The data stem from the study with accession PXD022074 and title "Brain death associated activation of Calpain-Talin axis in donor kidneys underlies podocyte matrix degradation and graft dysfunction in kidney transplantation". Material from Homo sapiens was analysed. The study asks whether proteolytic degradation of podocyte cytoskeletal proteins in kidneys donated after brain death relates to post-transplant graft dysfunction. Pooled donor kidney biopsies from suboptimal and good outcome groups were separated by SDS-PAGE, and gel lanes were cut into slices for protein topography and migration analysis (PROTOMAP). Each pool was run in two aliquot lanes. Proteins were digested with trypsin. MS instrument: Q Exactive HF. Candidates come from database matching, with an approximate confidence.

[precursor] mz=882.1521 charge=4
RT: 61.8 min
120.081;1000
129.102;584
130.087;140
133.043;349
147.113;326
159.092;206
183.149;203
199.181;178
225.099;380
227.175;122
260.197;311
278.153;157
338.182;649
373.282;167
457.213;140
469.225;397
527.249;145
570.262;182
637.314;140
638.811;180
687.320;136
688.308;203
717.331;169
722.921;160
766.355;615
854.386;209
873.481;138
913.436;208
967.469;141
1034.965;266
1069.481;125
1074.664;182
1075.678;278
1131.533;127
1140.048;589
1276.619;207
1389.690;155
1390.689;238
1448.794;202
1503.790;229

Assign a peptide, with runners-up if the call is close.
SHIMPAEFSSC(+57.02)PLNSDEEVNKWLHFYEMK - 0.99

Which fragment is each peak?
- imm(F), 120.081
- y1-H2O, 129.102
- y1-NH3, 130.087
- imm(C(cam)), 133.043
- y1, 147.113
- imm(W), 159.092
- b2, 225.099
- y2, 278.153
- b3, 338.182
- b8++, 457.213
- b4, 469.225
- int. PLNSD, 527.249
- y4, 570.262
- b6, 637.314
- y5, 717.331
- b7, 766.355
- y6, 854.386
- b8, 913.436
- y7, 967.469
- y16++, 1034.965
- b10-H2O, 1069.481
- y18-NH3++, 1131.533
- y18++, 1140.048

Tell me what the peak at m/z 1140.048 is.
The peak at m/z 1140.048 is assigned to y18++, which represents the last 18 residues (PLNSDEEVNKWLHFYEMK), charge 2+.

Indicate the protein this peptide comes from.
Ester hydrolase C11orf54 (C11orf54, Q9H0W9), residues 216 to 244.